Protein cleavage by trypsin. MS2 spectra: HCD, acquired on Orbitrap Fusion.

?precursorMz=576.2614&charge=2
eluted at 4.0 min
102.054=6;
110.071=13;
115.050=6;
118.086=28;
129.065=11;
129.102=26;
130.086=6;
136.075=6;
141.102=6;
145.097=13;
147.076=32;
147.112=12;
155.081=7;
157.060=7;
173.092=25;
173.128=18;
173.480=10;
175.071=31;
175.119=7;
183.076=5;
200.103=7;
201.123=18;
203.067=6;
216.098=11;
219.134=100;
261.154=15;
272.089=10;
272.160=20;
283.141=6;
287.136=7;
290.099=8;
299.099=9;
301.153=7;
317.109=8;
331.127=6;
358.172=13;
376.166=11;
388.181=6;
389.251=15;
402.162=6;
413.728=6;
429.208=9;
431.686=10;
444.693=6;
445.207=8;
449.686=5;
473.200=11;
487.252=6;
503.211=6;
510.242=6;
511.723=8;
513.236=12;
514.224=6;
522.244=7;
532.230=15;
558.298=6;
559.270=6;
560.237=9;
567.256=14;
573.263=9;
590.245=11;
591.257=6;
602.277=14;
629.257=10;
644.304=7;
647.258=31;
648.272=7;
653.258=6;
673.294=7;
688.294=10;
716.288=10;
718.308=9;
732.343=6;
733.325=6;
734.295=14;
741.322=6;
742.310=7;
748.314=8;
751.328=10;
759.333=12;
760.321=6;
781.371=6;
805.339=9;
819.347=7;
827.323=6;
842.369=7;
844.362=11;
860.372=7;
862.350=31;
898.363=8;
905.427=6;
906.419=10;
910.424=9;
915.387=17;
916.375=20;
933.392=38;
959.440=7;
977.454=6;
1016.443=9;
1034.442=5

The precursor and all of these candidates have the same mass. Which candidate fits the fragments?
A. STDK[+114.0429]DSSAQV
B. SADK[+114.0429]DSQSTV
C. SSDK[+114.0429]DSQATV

Answer: C

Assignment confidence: 99%
Peak assignments: 118.09: y1, 219.13: y2, 977.45: y8, 175.07: b2, 290.10: b3, 647.26: b5, 734.30: b6, 862.35: b7, 933.39: b8, 1034.44: b9, 201.12: y2-H2O, 272.16: y3-H2O, 487.25: y5-H2O, 602.28: y6-H2O, 959.44: y8-H2O, 157.06: b2-H2O, 272.09: b3-H2O, 514.22: b4-H2O, 629.26: b5-H2O, 716.29: b6-H2O, 915.39: b8-H2O, 147.08: a2, 567.26: precursor-H2O^2, 145.10: AT-CO internal, 155.08: AT-H2O internal, 173.09: AT internal, 200.10: QA internal, 203.07: SD internal, 216.10: SQ internal, 283.14: QAT-H2O internal, 287.14: SQA internal, 301.15: QAT internal, 331.13: DSQ internal, 358.17: DK[+114.0429] internal, 388.18: SQAT internal, 402.16: DSQA internal, 445.21: SDK[+114.0429] internal, 473.20: DK[+114.0429]D internal, 573.26: K[+114.0429]DSQ internal